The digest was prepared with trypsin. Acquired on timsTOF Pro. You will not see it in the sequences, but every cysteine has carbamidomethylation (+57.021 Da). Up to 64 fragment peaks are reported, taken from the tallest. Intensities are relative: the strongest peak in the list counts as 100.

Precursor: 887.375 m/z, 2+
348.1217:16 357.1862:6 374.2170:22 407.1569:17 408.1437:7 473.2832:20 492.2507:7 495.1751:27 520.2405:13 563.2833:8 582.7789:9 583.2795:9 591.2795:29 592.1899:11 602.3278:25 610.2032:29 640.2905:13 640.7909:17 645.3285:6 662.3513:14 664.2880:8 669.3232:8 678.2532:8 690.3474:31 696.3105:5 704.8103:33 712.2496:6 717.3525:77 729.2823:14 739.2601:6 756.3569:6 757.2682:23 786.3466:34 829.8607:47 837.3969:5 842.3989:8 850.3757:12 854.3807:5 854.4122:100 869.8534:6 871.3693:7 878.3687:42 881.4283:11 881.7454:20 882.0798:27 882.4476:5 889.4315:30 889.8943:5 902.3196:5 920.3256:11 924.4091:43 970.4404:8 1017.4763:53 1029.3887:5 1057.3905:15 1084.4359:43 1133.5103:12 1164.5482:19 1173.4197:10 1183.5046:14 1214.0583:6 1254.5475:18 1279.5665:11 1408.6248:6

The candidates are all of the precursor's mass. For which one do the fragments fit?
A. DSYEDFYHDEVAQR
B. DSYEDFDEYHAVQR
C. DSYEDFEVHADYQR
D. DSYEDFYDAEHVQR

Option: A; peptide: DSYEDFYHDEVAQR.

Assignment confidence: 99%
Explained peaks: 348.1217 is b3-H2O, 357.1862 is y3-NH3, 374.2170 is y3, 408.1437 is internal YED, 473.2832 is y4, 495.1751 is b4, 582.7789 is y9^2+, 583.2795 is y9^2+ iso1, 592.1899 is b5-H2O, 602.3278 is y5, 610.2032 is b5, 640.2905 is y10^2+, 640.7909 is y10^2+ iso1, 704.8103 is y11^2+, 717.3525 is y6, 739.2601 is b6-H2O, 757.2682 is b6, 786.3466 is y12^2+, 829.8607 is y13^2+, 837.3969 is y7-NH3, 854.4122 is y7, 878.3687 is p-H2O^2+, 902.3196 is b7-H2O, 920.3256 is b7, 1017.4763 is y8, 1057.3905 is b8, 1164.5482 is y9, 1279.5665 is y10, 1408.6248 is y11